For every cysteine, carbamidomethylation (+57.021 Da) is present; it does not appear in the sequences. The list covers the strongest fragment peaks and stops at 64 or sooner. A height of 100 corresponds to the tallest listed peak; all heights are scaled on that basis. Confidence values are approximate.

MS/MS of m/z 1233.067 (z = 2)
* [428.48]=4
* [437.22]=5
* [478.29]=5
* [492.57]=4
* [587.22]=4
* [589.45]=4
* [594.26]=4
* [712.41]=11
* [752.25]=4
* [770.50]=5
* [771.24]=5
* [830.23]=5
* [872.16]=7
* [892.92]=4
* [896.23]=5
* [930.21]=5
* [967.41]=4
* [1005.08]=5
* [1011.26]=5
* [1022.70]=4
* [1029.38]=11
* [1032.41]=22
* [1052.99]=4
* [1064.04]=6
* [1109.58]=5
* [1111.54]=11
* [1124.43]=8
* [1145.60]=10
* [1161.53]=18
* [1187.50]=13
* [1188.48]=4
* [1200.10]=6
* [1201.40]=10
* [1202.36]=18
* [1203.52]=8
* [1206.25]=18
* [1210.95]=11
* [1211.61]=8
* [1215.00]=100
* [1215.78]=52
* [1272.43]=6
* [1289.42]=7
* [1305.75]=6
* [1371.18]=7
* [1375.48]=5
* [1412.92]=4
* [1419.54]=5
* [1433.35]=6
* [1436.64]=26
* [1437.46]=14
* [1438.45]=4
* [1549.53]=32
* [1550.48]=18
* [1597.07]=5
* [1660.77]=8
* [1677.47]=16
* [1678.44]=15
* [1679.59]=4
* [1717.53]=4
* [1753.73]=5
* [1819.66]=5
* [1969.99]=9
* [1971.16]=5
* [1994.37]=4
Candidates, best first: {"ENTQTTIKLFQECCPHSTDR": "99%"}
Mods: only the fixed ones
Elemental formula: C101H161N31O37S2
Monoisotopic mass: 2464.1111 Da
Protein: Heterogeneous nuclear ribonucleoprotein K (HNRNPK, P61978)
Protein positions: 172-191
Protein's organism: Homo sapiens
Observed mass: 2464.119 Da
Peak annotations:
478.29	y4
712.41	y6
770.50	b7-H2O
771.24	b7-NH3
872.16	y7
1029.38	b9
1032.41	y8
1111.54	y18++
1161.53	y9
1272.43	y10-NH3
1289.42	y10
1419.54	y11-NH3
1436.64	y11
1437.46	y11 13C
1549.53	y12
1550.48	y12 13C
1660.77	y13-NH3
1677.47	y13
1678.44	y13 13C
1753.73	b14
1969.99	b16-H2O
1971.16	b16-H2O 13C

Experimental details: In terms of species, the sample is from Homo sapiens. Experimental condition: material: cultured cells; health: colorectal cancer; mixed cell lines: SW480 (non-metastatic) and SW620 (metastatic). The digesting enzyme was trypsin. Acquisition was done on LTQ Orbitrap Velos. Low-resolution MS/MS; allow 0.5 m/z on fragment masses.